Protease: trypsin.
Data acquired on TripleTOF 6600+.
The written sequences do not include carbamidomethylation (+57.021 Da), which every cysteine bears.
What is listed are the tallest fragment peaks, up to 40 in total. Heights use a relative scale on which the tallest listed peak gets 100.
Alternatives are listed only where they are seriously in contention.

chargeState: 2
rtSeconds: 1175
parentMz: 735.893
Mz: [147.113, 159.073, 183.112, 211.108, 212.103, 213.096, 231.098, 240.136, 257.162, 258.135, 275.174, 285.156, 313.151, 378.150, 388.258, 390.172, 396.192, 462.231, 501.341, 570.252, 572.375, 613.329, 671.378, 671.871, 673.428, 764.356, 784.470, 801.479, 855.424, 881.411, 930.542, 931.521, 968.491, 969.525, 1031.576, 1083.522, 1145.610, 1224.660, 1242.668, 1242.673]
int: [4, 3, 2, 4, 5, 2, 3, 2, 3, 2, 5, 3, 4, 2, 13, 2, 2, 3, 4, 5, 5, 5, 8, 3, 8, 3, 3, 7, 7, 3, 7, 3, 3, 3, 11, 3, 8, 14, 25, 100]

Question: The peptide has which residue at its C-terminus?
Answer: Lysine (K)

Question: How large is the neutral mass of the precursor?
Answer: The m/z less the proton mass (1.00728), all multiplied by 2, is 1469.771 Da.

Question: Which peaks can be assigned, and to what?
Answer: y1 +K 147.113, y2 +Q 275.174, y3 +L 388.258, y4 +I 501.341, y5 +A 572.375, y6 +T 673.428, y7 +Q 801.479, y8 +E 930.542, y9 +T 1031.576, y10 +N 1145.610, y11 +P 1242.668, y12(2+) +V 671.378, b10 1083.522, y2-H2O 257.162, y7-NH3 784.470, y11-H2O 1224.660, y11-NH3(2+) 613.329, b2-H2O 211.108, b8-H2O 881.411, internal PN 212.103, internal TE 231.098, internal PNT 313.151, internal PNTEQ 570.252

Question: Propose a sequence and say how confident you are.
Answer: (ac)-SVPNTEQTAILQK [secure]

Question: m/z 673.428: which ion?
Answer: m/z 673.428 is y6: the last 6 residues (TAILQK), charge 1+.

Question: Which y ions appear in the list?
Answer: y1, y2, y3, y4, y5, y6, y7, y8, y9, y10, y11 and y12.

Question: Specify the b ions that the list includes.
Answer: b10.

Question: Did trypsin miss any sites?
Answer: No missed cleavages.